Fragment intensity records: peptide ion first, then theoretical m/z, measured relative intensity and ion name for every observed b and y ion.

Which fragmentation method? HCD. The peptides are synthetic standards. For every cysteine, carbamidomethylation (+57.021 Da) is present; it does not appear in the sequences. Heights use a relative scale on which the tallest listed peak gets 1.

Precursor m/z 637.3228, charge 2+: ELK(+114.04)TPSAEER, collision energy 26
175.119 , 0.040 y1
243.134 , 0.020 b2
304.162 , 0.050 y2
433.204 , 0.030 y3
485.272 , 0.270 b3
504.241 , 0.040 y4
516.259 , 0.350 y8(2+)
572.801 , 0.040 y9(2+)
586.320 , 0.100 b4
591.273 , 0.050 y5
688.326 , 1.000 y6
789.374 , 0.640 y7
1031.512 , 0.080 y8

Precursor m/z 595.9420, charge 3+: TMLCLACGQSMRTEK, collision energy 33
147.113 , 0.370 y1
233.095 , 0.770 b2
346.180 , 0.090 b3
377.203 , 0.040 y3
468.732 , 0.070 y8(2+)
533.304 , 0.090 y4
548.747 , 0.350 y9(2+)
584.266 , 0.530 y10(2+)
619.294 , 0.040 b5
640.808 , 0.620 y11(2+)
664.345 , 0.120 y5
720.823 , 1.000 y12(2+)
751.377 , 0.270 y6
777.365 , 0.890 y13(2+)
842.885 , 0.060 y14(2+)
879.435 , 0.120 y7
936.457 , 0.440 y8
1096.487 , 0.520 y9
1167.525 , 0.510 y10
1280.609 , 0.210 y11

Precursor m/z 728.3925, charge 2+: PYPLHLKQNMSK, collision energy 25
147.113 , 0.030 y1
234.145 , 0.040 y2
261.123 , 0.120 b2
358.176 , 0.030 b3
365.185 , 0.020 y3
471.260 , 0.030 b4
479.228 , 0.020 y4
493.266 , 0.060 y8(2+)
598.334 , 1.000 y10(2+)
607.287 , 0.040 y5
608.319 , 0.050 b5
611.824 , 0.030 b10(2+)
655.340 , 0.080 b11(2+)
679.866 , 0.140 y11(2+)
721.403 , 0.040 b6
735.382 , 0.060 y6
848.466 , 0.070 y7
985.525 , 0.110 y8
1195.662 , 0.200 y10
1222.640 , 0.020 b10

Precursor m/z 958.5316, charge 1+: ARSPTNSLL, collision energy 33
228.146 , 0.452 b2
315.178 , 1.000 b3
513.278 , 0.290 b5
627.321 , 0.355 b6
644.361 , 0.645 y6
714.353 , 0.419 b7
731.393 , 0.290 y7
827.437 , 0.452 b8

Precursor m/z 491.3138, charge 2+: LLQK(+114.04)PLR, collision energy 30
175.119 , 0.100 y1
227.175 , 0.190 b2
288.203 , 0.010 y2
355.234 , 0.050 b3
378.230 , 0.140 y5(2+)
385.256 , 0.490 y3
434.772 , 0.240 y6(2+)
597.372 , 0.040 b4
627.394 , 0.490 y4
755.452 , 1.000 y5
868.536 , 0.150 y6